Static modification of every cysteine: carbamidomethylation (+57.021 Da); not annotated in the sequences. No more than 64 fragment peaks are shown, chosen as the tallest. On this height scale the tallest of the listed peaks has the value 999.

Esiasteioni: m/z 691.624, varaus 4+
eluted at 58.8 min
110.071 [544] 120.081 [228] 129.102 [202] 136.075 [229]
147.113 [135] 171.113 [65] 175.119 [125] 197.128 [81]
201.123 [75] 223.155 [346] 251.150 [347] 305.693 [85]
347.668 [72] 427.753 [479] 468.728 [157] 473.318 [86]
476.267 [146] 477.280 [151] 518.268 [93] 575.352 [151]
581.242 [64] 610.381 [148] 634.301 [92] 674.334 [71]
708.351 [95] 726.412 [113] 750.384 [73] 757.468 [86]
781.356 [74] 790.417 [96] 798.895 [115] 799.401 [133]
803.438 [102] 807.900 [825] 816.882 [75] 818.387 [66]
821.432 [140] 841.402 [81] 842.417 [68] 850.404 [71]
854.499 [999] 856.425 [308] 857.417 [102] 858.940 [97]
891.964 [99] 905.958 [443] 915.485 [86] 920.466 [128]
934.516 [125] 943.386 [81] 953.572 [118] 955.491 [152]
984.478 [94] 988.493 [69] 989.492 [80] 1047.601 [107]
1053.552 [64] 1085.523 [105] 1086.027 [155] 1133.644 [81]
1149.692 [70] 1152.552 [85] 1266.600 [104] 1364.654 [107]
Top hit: HISCPLLILHAEDDPVVPFHLGRK
Match confidence: 99%
Calculated mass: 2762.4690 Da
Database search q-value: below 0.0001
Species: Mus musculus
Fragment ions:
| m/z | ion |
|---|---|
| 110.07 | H immonium |
| 120.08 | F immonium |
| 129.10 | y1-H2O |
| 147.11 | y1 |
| 171.11 | int(LG) |
| 197.13 | int(PV) |
| 201.12 | int(IS) |
| 223.16 | a2 |
| 251.15 | b2 |
| 305.69 | y5 2+ |
| 427.75 | y7 2+ |
| 473.32 | y4 |
| 477.28 | y8 2+ |
| 575.35 | y10 2+ |
| 610.38 | y5 |
| 708.35 | b6 |
| 750.38 | b13 2+ |
| 790.42 | y14 2+ |
| 798.90 | b14-H2O 2+ |
| 799.40 | b14-H2O 2+ isotope |
| 807.90 | b14 2+ |
| 821.43 | b7 |
| 854.50 | y7 |
| 856.43 | b15 2+ |
| 858.94 | y15 2+ |
| 905.96 | b16 2+ |
| 915.49 | y16 2+ |
| 934.52 | b8 |
| 953.57 | y8 |
| 955.49 | b17 2+ |
| 1047.60 | b9 |
| 1133.64 | y20 2+ |
| 1149.69 | y10 |

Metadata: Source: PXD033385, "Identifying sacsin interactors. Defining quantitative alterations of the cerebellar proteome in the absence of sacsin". Organisms in this study: Homo sapiens and Mus musculus. Protein cleavage by trypsin. Fragmented using HCD.